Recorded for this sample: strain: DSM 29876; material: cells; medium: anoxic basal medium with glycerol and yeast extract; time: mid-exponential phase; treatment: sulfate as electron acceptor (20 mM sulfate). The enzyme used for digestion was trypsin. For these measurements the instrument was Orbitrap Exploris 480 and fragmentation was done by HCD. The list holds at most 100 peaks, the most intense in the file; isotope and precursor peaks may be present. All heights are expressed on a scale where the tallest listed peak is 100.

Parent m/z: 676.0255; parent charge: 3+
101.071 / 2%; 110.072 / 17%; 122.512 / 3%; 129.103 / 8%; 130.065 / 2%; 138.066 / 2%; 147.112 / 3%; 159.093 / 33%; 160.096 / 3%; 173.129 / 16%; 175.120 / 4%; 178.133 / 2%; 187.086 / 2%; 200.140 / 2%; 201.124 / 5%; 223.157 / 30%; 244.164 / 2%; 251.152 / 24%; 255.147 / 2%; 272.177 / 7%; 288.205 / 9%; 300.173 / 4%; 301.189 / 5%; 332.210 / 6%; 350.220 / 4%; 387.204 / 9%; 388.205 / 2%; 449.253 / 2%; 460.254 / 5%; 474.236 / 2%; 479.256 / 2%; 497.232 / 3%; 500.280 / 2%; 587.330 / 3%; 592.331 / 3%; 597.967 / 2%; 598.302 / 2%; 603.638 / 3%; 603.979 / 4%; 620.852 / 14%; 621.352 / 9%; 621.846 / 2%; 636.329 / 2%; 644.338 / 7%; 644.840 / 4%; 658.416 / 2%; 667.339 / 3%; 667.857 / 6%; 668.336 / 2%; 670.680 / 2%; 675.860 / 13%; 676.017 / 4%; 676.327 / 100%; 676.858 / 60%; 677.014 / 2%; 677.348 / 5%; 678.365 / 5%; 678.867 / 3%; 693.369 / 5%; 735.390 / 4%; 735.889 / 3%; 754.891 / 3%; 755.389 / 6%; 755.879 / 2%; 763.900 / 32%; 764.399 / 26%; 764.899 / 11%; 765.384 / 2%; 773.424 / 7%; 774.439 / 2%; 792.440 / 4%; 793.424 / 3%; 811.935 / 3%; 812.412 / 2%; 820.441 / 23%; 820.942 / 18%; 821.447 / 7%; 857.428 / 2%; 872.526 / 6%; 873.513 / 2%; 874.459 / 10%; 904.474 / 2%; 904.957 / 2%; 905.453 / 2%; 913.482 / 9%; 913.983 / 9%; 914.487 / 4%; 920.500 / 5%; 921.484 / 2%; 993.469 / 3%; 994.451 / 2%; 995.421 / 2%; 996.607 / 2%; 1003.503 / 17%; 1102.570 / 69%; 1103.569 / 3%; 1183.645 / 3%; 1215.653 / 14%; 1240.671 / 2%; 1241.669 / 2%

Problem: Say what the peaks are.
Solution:
y1-H2O 129.103
y1 147.112
immonium W 159.093
immonium W+i 160.096
a2 173.129
b2 201.124
y2 244.164
y3 301.189
b3 387.204
b3+i 388.205
b4 500.280
y11(2+) 592.331
y12(2+) 620.852
y12(2+)+i 621.352
y6 658.416
y13(2+) 678.365
y13(2+)+i 678.867
y14(2+) 735.390
y14(2+)+i 735.889
y15-H2O(2+) 754.891
y15-NH3(2+) 755.389
y15(2+) 763.900
y15(2+)+i 764.399
y15(2+)+2i 764.899
y16-NH3(2+) 811.935
y16(2+) 820.441
y16(2+)+i 820.942
y16(2+)+2i 821.447
y8 872.526
y17-H2O(2+) 904.474
y17-NH3(2+) 904.957
y17-NH3(2+)+i 905.453
y17(2+) 913.482
y17(2+)+i 913.983
y17(2+)+2i 914.487
y12 1240.671
y12+i 1241.669

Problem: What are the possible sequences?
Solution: SLWLGNDGPDVVDKTKGPK
Reliability: very strong, 99%
Competing matches: none
Apparently also in the isolation window: HIVETWLNNAR/2 at m/z 676.86, with y1 175.120, b2 251.152, b3 350.220, y5 587.330, y7 874.459, y8 1003.503, y9 1102.570, y10 1215.653